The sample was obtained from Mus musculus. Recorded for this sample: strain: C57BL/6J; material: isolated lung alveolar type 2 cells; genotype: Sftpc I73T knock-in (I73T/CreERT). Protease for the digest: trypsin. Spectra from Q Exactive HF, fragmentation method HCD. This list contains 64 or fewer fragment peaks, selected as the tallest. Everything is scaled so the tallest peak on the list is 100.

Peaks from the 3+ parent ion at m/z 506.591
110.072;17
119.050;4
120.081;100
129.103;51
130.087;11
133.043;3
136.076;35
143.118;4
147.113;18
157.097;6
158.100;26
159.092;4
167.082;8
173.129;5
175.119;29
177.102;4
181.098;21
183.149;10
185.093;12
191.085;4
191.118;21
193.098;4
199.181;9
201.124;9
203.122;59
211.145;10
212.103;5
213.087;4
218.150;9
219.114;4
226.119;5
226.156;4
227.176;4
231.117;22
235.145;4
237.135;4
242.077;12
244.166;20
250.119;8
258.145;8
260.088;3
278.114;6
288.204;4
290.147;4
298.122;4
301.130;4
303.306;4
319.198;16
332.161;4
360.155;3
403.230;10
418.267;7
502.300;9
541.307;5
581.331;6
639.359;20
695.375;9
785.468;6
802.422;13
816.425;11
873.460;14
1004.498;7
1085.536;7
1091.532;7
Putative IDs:
#1 MVVPSMAYHVIDR (confidence 99%)
Intensity explained: 32% | Source protein: Acyl-CoA dehydrogenase family member 10 (Acad10, Q8K370) | Protein's organism: Mus musculus
Marked peaks: imm H at 110.072; imm Y at 136.076; y1 at 175.119; a2 at 203.122; b2 at 231.117; y2 at 290.147; y3 at 403.230; y4 at 502.300; y5 at 639.359; y6 at 802.422; y7 at 873.460; y8 at 1004.498; y9 at 1091.532